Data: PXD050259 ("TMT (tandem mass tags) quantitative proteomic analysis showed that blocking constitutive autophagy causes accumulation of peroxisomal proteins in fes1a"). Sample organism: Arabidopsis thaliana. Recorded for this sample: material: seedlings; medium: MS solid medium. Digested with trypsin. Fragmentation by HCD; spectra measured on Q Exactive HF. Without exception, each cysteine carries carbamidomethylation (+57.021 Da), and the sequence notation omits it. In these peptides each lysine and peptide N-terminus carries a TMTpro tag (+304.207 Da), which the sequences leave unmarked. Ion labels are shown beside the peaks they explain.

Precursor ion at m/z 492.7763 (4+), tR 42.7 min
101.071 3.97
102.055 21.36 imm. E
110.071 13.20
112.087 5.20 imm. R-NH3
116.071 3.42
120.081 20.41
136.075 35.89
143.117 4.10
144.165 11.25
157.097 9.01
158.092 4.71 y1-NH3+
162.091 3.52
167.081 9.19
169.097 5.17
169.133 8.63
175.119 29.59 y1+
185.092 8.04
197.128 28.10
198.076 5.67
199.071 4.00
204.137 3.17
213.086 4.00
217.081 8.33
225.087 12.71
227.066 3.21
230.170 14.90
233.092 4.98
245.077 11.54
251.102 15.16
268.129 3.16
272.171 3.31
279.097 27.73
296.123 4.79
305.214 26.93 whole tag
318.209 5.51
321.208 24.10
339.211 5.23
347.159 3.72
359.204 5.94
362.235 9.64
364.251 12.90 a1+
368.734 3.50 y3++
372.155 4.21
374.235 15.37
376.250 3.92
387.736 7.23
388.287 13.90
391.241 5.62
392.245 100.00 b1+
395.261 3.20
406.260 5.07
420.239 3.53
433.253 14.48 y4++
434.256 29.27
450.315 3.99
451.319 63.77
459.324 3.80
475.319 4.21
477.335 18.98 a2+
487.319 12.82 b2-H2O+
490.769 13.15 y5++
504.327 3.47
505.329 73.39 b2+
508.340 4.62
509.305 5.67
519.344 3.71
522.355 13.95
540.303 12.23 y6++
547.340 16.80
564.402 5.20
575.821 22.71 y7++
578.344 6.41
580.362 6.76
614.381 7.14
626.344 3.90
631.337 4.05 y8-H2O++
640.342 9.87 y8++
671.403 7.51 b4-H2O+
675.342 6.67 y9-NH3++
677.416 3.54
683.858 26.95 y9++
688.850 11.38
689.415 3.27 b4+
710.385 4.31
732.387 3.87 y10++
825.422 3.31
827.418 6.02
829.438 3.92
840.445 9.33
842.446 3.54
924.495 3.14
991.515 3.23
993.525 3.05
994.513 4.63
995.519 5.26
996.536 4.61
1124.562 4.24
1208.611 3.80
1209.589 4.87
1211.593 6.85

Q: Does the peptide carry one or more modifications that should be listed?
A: No, none to report.

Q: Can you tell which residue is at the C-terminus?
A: Arginine (R).

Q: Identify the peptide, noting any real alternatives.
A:
#1 SLPSEAVDEKER (very high)